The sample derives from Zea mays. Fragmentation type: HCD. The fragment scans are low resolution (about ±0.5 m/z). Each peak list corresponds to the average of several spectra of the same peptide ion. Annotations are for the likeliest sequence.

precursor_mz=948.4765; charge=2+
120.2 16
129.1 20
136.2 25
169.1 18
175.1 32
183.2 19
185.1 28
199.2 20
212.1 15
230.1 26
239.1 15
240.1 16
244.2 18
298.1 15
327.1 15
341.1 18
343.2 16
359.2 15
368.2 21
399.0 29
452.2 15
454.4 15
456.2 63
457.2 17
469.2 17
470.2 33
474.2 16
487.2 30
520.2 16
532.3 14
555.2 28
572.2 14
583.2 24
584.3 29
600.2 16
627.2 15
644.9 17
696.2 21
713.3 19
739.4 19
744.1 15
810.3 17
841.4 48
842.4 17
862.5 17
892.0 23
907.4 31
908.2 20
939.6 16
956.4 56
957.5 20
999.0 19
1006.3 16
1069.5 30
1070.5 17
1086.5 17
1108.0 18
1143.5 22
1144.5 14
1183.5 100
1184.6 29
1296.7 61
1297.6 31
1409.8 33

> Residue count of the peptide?
17 residues long.

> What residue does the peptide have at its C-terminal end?
The residue is arginine (R).

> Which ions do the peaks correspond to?
175.1 (y1) | 359.2 (y3) | 456.2 (y4) | 584.3 (y5) | 841.4 (y7) | 956.4 (y8) | 1069.5 (y9) | 1183.5 (y10) | 1296.7 (y11) | 1409.8 (y12) | 230.1 (b2) | 487.2 (b5) | 600.2 (b6) | 212.1 (b2-18) | 341.1 (b3-18) | 399.0 (b4-17) | 469.2 (b5-18) | 583.2 (b6-17) | 696.2 (b7-17) | 810.3 (b8-17) | 572.2 (a6) | 713.3 (b7 or y6) | 939.6 (p-18^2) | 457.2 (y4 iso1) | 842.4 (y7 iso1) | 957.5 (y8 iso1) | 1070.5 (y9 iso1) | 1184.6 (y10 iso1) | 1297.6 (y11 iso1)

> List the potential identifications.
DNEGALLNLDQEQPALR [firm]

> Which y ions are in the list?
y1, y3, y4, y5, y7, y8, y9, y10, y11 and y12.